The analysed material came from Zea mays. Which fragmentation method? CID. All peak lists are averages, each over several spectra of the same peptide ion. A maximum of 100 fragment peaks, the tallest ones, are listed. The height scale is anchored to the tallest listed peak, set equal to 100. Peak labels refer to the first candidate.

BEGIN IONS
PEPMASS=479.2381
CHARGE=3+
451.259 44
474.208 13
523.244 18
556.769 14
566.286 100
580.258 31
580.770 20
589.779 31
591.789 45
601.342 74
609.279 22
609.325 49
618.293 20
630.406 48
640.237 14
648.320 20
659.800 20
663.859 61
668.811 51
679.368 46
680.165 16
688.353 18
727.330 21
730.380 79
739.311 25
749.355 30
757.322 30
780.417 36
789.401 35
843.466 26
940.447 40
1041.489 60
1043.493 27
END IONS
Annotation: y(3) = 451.26, y(4) = 566.29, y(9)-H2O++ = 580.77, y(9)++ = 589.78, y(10)-H2O++ = 609.28, y(10)++ = 618.29, y(11)-H2O++ = 659.80, y(11)++ = 668.81, y(5) = 679.37, b(7)-H2O = 739.31, b(7) = 757.32, y(6) = 780.42, y(7) = 940.45, y(8) = 1041.49
Putative IDs:
- VTGHTC(+57.02)TIDIYR - 0.99
PTMs: carbamidomethylation on C6
Stretches of unproven order: I10-R12